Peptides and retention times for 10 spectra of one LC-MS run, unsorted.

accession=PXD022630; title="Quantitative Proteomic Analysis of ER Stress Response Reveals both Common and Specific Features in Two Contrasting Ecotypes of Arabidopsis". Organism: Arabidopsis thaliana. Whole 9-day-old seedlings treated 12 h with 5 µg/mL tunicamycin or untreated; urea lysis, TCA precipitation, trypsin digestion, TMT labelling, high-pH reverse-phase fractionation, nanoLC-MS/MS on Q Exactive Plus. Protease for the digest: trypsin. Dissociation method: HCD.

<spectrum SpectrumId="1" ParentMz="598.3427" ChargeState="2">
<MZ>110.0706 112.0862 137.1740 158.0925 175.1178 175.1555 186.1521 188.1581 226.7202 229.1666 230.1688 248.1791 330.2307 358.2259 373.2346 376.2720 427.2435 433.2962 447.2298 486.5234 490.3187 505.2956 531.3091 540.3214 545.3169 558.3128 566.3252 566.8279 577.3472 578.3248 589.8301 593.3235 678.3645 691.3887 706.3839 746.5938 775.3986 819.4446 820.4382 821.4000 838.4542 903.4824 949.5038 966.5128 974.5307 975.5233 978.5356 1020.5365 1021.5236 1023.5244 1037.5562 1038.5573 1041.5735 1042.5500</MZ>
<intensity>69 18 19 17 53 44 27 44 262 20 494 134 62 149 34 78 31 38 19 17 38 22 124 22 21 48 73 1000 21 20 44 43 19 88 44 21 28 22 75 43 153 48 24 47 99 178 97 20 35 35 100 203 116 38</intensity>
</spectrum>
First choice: (tmt)-QFGGSNK(tmt)
Conf.: 99%
Peaks accounted for:
* 376.2720 = y1
* 490.3187 = y2
* 577.3472 = y3
* 691.3887 = y5
* 838.4542 = y6
* 358.2259 = b1
* 505.2956 = b2
* 330.2307 = a1
* 589.8301 = precursor-NH3²⁺
* 230.1688 = intact tag
Elution time: 9.0 minutes

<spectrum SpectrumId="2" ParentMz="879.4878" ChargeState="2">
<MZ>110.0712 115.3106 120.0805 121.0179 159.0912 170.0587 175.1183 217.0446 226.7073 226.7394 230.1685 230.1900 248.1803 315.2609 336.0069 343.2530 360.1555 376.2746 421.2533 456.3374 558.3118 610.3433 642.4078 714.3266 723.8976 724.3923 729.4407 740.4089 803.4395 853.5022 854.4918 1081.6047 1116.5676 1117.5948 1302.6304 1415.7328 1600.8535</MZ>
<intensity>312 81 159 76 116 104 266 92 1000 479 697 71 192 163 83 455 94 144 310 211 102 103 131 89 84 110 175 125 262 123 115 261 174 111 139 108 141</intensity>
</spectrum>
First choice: (tmt)-LLWSPEIGPDVFR
Conf.: 99%
Peaks accounted for:
* 175.1183 = y1
* 421.2533 = y3
* 803.4395 = y7
* 1116.5676 = y10
* 1302.6304 = y11
* 1415.7328 = y12
* 343.2530 = b1
* 456.3374 = b2
* 642.4078 = b3
* 729.4407 = b4
* 315.2609 = a1
* 120.0805 = imm. F
* 159.0912 = imm. W
* 230.1685 = intact tag
Elution time: 49.6 minutes

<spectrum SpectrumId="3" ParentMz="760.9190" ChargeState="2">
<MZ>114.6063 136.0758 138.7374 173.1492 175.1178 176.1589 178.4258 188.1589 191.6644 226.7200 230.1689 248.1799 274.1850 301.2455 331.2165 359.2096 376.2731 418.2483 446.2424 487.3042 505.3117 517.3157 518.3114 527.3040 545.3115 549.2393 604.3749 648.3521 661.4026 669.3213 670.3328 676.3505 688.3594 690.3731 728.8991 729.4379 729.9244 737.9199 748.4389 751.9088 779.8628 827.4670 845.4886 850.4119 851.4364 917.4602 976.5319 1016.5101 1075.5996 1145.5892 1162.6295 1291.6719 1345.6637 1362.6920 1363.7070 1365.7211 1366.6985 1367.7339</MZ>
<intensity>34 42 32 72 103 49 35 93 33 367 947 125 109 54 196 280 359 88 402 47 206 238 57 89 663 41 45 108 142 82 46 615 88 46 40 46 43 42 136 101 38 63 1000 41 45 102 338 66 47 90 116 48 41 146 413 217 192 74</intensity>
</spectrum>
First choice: (tmt)-ESVMPSGVEK(tmt)
Conf.: 99%
Peaks accounted for:
* 376.2731 = y1
* 505.3117 = y2
* 604.3749 = y3
* 661.4026 = y4
* 748.4389 = y5
* 845.4886 = y6
* 976.5319 = y7
* 1075.5996 = y8
* 1162.6295 = y9
* 359.2096 = b1
* 446.2424 = b2
* 545.3115 = b3
* 676.3505 = b4
* 917.4602 = b7
* 1016.5101 = b8
* 487.3042 = y2-H2O
* 827.4670 = y6-H2O
* 527.3040 = b3-H2O
* 331.2165 = a1
* 418.2483 = a2
* 517.3157 = a3
* 648.3521 = a4
* 751.9088 = precursor-H2O²⁺
* 230.1689 = intact tag
* 518.3114 = a3+i
Elution time: 18.0 minutes

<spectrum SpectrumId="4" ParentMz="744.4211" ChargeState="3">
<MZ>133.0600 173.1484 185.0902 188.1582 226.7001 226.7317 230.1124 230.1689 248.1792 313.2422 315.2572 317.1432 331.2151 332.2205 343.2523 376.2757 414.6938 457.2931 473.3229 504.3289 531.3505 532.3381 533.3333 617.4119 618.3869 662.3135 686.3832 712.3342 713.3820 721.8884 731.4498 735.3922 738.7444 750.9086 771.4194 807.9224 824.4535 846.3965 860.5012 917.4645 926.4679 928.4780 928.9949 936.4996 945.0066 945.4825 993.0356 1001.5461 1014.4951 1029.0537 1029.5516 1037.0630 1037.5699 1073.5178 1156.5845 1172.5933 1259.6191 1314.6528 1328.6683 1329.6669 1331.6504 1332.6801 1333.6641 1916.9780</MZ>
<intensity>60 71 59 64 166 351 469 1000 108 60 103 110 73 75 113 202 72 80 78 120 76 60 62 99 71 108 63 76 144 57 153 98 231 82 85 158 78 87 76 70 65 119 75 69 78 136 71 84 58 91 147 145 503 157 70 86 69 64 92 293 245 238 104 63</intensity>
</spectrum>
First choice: (tmt)-LNQGENK(tmt)EENIQK(tmt)
Conf.: 99%
Peaks accounted for:
* 376.2757 = y1
* 504.3289 = y2
* 617.4119 = y3
* 731.4498 = y4
* 860.5012 = y5
* 945.0066 = y12²⁺
* 343.2523 = b1
* 457.2931 = b2
* 771.4194 = b5
* 686.3832 = b8²⁺
* 750.9086 = b9²⁺
* 807.9224 = b10²⁺
* 928.4780 = b12²⁺
* 936.4996 = y12-NH3²⁺
* 315.2572 = a1
* 738.7444 = precursor-NH3³⁺
* 230.1689 = intact tag
* 928.9949 = b12²⁺+i
Elution time: 11.8 minutes

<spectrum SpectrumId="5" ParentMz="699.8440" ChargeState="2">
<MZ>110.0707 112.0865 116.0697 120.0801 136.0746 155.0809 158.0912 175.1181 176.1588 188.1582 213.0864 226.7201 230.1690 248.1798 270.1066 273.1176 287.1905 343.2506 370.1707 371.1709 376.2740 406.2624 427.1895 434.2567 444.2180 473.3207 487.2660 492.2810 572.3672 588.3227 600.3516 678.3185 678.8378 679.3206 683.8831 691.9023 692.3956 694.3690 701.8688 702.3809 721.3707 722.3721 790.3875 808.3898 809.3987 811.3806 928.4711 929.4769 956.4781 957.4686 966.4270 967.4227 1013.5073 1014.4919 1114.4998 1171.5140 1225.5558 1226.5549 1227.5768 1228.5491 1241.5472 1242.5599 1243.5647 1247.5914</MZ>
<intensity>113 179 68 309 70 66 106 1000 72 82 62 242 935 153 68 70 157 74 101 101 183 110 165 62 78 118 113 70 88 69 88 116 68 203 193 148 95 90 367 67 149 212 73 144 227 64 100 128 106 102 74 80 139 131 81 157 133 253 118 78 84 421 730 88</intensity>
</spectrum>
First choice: (tmt)-GFGTESFGPDR
Conf.: 99%
Peaks accounted for:
* 175.1181 = y1
* 444.2180 = y4
* 678.3185 = y6
* 287.1905 = b1
* 434.2567 = b2
* 721.3707 = b5
* 158.0912 = y1-NH3
* 273.1176 = y2-NH3
* 370.1707 = y3-NH3
* 427.1895 = y4-NH3
* 790.3875 = b6-H2O
* 406.2624 = a2
* 270.1066 = GPD internal
* 112.0865 = imm. R-NH3
* 120.0801 = imm. F
* 230.1690 = intact tag
Elution time: 18.3 minutes

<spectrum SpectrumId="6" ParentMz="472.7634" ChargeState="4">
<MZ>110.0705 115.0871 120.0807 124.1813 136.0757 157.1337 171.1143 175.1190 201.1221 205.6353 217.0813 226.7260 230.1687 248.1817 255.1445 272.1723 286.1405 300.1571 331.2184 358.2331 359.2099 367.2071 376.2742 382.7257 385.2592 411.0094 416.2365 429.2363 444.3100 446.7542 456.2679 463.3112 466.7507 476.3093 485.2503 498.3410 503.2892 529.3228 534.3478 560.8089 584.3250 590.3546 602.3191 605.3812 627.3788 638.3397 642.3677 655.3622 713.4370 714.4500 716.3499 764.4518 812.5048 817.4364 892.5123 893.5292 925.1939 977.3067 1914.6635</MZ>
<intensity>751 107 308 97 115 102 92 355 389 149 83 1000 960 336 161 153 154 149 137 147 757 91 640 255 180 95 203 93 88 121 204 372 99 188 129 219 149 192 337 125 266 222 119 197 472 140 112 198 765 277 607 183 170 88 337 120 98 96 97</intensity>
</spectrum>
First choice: (tmt)-EPQALDIGAHEILPR
Conf.: 99%
Peaks accounted for:
* 175.1190 = y1
* 272.1723 = y2
* 385.2592 = y3
* 498.3410 = y4
* 627.3788 = y5
* 764.4518 = y6
* 382.7257 = y6²⁺
* 892.5123 = y8
* 446.7542 = y8²⁺
* 503.2892 = y9²⁺
* 560.8089 = y10²⁺
* 359.2099 = b1
* 456.2679 = b2
* 584.3250 = b3
* 655.3622 = b4
* 255.1445 = y2-NH3
* 638.3397 = b4-NH3
* 331.2184 = a1
* 286.1405 = DIG internal
* 300.1571 = ALD internal
* 110.0705 = imm. H
* 230.1687 = intact tag
* 893.5292 = y8+i
Elution time: 27.3 minutes

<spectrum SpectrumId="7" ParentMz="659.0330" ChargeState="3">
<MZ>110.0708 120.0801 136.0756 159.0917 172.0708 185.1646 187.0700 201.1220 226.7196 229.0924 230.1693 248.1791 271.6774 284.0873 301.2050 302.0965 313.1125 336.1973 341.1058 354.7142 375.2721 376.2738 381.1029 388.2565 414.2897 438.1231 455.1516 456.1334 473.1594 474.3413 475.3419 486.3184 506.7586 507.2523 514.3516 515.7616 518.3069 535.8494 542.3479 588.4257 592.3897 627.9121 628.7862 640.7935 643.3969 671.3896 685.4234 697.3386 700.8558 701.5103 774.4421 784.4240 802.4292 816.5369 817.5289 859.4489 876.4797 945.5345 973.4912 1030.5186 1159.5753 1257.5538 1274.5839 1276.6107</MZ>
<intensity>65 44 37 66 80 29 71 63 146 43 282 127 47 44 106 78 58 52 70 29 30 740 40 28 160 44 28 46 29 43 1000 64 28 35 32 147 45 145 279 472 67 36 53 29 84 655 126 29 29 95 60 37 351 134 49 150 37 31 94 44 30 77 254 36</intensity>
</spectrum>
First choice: (tmt)-ALQEMGNGEDLLVK(tmt)
Conf.: 99%
Peaks accounted for:
* 376.2738 = y1
* 475.3419 = y2
* 588.4257 = y3
* 701.5103 = y4
* 816.5369 = y5
* 301.2050 = b1
* 414.2897 = b2
* 542.3479 = b3
* 671.3896 = b4
* 802.4292 = b5
* 859.4489 = b6
* 973.4912 = b7
* 1030.5186 = b8
* 1274.5839 = b10
* 784.4240 = b5-H2O
* 1257.5538 = b10-NH3
* 514.3516 = a3
* 643.3969 = a4
* 774.4421 = a5
* 172.0708 = GN internal
* 187.0700 = GE internal
* 229.0924 = GNG internal
* 284.0873 = GED-H2O internal
* 302.0965 = GED internal
* 230.1693 = intact tag
* 817.5289 = y5+i
Elution time: 33.4 minutes

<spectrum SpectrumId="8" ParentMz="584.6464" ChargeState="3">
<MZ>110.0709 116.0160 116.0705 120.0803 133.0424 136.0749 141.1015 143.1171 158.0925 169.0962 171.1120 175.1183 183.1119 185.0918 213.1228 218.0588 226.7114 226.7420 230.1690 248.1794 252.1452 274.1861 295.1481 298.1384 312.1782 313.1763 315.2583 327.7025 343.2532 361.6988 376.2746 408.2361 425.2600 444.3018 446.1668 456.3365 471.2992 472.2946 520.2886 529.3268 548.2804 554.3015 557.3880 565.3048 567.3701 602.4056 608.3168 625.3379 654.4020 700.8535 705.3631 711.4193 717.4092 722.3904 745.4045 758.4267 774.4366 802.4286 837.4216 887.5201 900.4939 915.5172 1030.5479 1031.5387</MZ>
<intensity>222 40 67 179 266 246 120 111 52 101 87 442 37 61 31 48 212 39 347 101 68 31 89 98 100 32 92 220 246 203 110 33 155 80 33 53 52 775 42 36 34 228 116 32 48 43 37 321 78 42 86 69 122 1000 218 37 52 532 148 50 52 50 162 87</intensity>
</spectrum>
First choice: (tmt)-LELC(cam)GLDPAELHR
Conf.: 99%
Peaks accounted for:
* 175.1183 = y1
* 312.1782 = y2
* 425.2600 = y3
* 554.3015 = y4
* 625.3379 = y5
* 313.1763 = y5²⁺
* 722.3904 = y6
* 361.6988 = y6²⁺
* 837.4216 = y7
* 343.2532 = b1
* 472.2946 = b2
* 745.4045 = b4
* 802.4286 = b5
* 915.5172 = b6
* 1030.5479 = b7
* 158.0925 = y1-NH3
* 295.1481 = y2-NH3
* 408.2361 = y3-NH3
* 608.3168 = y5-NH3
* 567.3701 = b3-H2O
* 315.2583 = a1
* 444.3018 = a2
* 557.3880 = a3
* 717.4092 = a4
* 774.4366 = a5
* 887.5201 = a6
* 141.1015 = PA-CO internal
* 143.1171 = GL-CO internal
* 169.0962 = PA internal
* 171.1120 = GL internal
* 218.0588 = C(cam)G internal
* 298.1384 = PAE internal
* 446.1668 = C(cam)GLD internal
* 548.2804 = PAELH internal
* 110.0709 = imm. H
* 133.0424 = imm. C(cam)
* 230.1690 = intact tag
* 1031.5387 = b7+i
Elution time: 30.7 minutes

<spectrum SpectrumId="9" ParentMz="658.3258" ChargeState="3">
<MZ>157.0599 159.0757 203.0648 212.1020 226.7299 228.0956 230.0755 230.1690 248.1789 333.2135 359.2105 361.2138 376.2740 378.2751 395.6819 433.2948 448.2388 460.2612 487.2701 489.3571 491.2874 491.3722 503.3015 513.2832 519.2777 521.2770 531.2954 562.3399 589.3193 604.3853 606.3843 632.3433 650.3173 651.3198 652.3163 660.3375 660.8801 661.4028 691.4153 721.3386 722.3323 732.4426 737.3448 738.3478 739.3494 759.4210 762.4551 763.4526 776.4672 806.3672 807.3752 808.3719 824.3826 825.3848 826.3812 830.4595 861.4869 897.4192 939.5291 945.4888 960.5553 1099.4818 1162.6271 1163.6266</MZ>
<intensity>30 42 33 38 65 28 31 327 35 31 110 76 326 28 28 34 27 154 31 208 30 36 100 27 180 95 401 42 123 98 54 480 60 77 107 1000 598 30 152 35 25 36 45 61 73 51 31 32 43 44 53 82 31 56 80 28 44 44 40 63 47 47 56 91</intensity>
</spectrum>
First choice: (tmt)-MSAMSSASDNASDLK(tmt)
Conf.: 99%
Peaks accounted for:
* 376.2740 = y1
* 489.3571 = y2
* 604.3853 = y3
* 691.4153 = y4
* 762.4551 = y5
* 361.2138 = b1
* 448.2388 = b2
* 519.2777 = b3
* 650.3173 = b4
* 737.3448 = b5
* 824.3826 = b6
* 806.3672 = b6-H2O
* 333.2135 = a1
* 491.2874 = a3
* 652.3163 = precursor-H2O³⁺
* 230.1690 = intact tag
Elution time: 19.1 minutes

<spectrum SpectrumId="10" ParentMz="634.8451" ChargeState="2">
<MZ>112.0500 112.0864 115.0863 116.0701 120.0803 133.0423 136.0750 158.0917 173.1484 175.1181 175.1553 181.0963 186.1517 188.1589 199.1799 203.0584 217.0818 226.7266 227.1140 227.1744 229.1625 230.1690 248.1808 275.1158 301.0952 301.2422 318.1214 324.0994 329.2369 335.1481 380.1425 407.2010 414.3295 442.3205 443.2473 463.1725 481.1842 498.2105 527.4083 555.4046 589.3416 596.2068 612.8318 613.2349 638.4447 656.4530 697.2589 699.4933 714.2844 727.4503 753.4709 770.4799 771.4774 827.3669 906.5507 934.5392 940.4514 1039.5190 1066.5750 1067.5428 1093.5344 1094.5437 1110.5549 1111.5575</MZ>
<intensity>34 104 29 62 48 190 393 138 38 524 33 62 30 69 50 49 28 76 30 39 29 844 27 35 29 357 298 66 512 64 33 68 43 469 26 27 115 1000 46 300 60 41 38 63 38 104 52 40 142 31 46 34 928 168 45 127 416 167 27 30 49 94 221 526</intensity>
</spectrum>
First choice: (tmt)-VLITDYC(cam)R
Conf.: 99%
Peaks accounted for:
* 175.1181 = y1
* 335.1481 = y2
* 498.2105 = y3
* 613.2349 = y4
* 714.2844 = y5
* 827.3669 = y6
* 940.4514 = y7
* 329.2369 = b1
* 442.3205 = b2
* 555.4046 = b3
* 656.4530 = b4
* 771.4774 = b5
* 934.5392 = b6
* 158.0917 = y1-NH3
* 318.1214 = y2-NH3
* 481.1842 = y3-NH3
* 596.2068 = y4-NH3
* 697.2589 = y5-NH3
* 638.4447 = b4-H2O
* 753.4709 = b5-H2O
* 301.2422 = a1
* 414.3295 = a2
* 527.4083 = a3
* 906.5507 = a6
* 199.1799 = LI-CO internal
* 217.0818 = TD internal
* 227.1744 = LI internal
* 324.0994 = YC(cam) internal
* 380.1425 = TDY internal
* 443.2473 = LITD internal
* 112.0864 = imm. R-NH3
* 133.0423 = imm. C(cam)
* 136.0750 = imm. Y
* 230.1690 = intact tag
Elution time: 21.8 minutes